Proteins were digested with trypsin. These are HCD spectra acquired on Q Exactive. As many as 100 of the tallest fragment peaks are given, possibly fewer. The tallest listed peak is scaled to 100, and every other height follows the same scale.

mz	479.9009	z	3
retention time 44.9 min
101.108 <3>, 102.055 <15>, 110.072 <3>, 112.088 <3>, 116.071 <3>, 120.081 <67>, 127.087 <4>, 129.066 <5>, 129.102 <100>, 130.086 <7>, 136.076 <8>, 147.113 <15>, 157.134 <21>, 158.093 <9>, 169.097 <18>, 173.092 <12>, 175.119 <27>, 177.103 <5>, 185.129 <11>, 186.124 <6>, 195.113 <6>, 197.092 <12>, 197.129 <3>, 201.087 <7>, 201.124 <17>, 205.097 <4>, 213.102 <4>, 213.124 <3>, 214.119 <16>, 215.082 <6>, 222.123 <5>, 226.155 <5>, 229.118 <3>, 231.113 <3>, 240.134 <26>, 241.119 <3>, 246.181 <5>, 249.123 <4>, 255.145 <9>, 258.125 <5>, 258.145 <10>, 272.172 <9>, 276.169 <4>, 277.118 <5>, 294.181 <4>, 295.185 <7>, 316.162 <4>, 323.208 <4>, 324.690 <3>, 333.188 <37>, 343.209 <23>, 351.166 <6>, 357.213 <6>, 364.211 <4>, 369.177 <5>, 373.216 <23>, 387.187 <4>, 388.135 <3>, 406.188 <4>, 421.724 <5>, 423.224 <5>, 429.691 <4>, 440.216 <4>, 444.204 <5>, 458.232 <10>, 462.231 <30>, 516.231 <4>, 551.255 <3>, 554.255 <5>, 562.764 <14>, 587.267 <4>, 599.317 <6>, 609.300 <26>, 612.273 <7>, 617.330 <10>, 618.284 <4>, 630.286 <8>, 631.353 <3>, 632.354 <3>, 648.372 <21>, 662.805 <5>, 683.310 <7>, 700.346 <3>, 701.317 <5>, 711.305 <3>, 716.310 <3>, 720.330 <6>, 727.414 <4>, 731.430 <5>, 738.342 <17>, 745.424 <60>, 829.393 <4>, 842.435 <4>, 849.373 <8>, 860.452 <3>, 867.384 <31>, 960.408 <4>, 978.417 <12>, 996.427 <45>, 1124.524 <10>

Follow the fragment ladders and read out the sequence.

The precursor sits at m/z 479.9009 with charge 3+, so the neutral mass is 1436.681 Da.

Reading the y ions from the C-terminus, with water plus a proton (19.018) as the start:
y1 175.119: +156.101 = R
y2 276.169: +101.050 = T
y3 333.188: +57.019 = G
y4 462.231: +129.043 = E
y5 609.300: +147.069 = F
y6 738.342: +129.042 = E
y7 867.384: +129.042 = E
y8 996.427: +129.043 = E
y9 1124.524: +128.097 = K
Remainder from the last y ion to MH+: 313.16 = an unresolved gap

The b series goes from the N-terminus, and its starting value is a proton (1.007):
b2 185.129: +184.122 = a gap that fits A + L/I (order open)
b ion 700.346: +515.217 = an unresolved gap
b ion 829.393: +129.047 = E

The complement of y 1124.524 lies 129.04 from b 185.129: E

These singly charged ions give only part of the sequence: [gap 184.122]EKEEEFEGTR.

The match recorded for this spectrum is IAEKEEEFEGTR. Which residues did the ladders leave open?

184.122 Da is IA, whose residues add up to 184.121.
Peptide mass: 1436.678 Da (calculated).

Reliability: very strong, 99%
Interpreted peaks:
| m/z | ion |
|---|---|
| 120.081 | Imm-F |
| 996.427 | y(8) |
| 333.188 | y(3) |
| 867.384 | y(7) |
| 462.231 | y(4) |
| 175.119 | y(1) |
| 609.300 | y(5) |
| 157.134 | a(2) |
| 738.342 | y(6) |
| 102.055 | Imm-E |
| 562.764 | y(9)(2+) |
| 978.417 | y(8)-H2O |
| 185.129 | b(2) |
| 1124.524 | y(9) |
| 158.093 | y(1)-NH3 |
| 849.373 | y(7)-H2O |
| 720.330 | y(6)-H2O |
| 662.805 | y(11)(2+) |
| 554.255 | y(9)-NH3(2+) |
| 369.177 | int EKE-H2O |
| 316.162 | y(3)-NH3 |
| 618.284 | y(10)-H2O(2+) |
| 387.187 | int EKE |
| 516.231 | int EKEE |
| 276.169 | y(2) |
| 829.393 | b(7) |
| 388.135 | int EEE |
| 700.346 | b(6) |
| 101.108 | Imm-K |
| 112.088 | Imm-R-NH3 |
| 213.124 | b(4)-NH3(2+) |